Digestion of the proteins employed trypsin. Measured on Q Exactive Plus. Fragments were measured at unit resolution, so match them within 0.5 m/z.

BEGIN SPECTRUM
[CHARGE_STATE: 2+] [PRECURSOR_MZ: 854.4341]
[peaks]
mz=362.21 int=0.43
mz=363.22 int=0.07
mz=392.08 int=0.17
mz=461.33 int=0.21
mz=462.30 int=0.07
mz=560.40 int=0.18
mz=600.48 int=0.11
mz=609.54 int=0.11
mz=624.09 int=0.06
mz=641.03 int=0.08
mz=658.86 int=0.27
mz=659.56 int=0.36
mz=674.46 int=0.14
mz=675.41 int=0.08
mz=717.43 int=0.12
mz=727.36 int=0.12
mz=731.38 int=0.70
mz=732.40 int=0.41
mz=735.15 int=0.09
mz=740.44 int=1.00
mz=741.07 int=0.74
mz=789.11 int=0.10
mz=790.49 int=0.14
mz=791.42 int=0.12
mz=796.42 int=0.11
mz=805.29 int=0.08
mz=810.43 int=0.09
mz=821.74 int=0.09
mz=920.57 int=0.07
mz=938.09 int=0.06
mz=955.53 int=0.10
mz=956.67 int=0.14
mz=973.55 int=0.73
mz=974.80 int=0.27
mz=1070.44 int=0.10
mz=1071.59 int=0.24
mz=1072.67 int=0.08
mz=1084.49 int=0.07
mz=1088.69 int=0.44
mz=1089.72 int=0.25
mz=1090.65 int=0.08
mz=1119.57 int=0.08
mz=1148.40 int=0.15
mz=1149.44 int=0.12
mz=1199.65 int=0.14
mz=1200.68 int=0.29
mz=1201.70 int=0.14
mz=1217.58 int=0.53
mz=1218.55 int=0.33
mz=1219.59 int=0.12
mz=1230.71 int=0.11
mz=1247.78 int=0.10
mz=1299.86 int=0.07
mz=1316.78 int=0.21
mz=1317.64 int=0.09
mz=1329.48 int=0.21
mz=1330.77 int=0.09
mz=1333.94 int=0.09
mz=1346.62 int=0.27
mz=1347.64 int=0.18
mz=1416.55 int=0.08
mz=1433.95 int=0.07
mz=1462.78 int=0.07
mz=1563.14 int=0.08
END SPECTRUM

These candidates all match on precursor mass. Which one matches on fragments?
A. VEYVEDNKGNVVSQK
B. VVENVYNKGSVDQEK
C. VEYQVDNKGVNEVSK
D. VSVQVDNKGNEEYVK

A, namely VEYVEDNKGNVVSQK.

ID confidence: 99%
Annotation:
362.21,y3+
363.22,y3+ 13C
392.08,b3+
461.33,y4+
462.30,y4+ 13C
560.40,y5+
600.48,y11-H2O++
609.54,y11++
658.86,y12++
674.46,y6+
675.41,y6+ 13C
717.43,b6-H2O+ or b13++
731.38,y7+
732.40,y7+ 13C
735.15,b6+
740.44,y13++
955.53,y9-H2O+
973.55,y9+
1071.59,y10-NH3+
1072.67,y10-NH3+ 13C
1088.69,y10+
1089.72,y10+ 13C
1148.40,b10+
1149.44,b10+ 13C
1199.65,y11-H2O+
1200.68,y11-NH3+
1201.70,y11-NH3+ 13C
1217.58,y11+
1218.55,y11+ 13C
1230.71,b11-NH3+
1247.78,b11+
1316.78,y12+
1317.64,y12+ 13C
1346.62,b12+
1347.64,b12+ 13C
1416.55,b13-NH3+
1462.78,y13-NH3+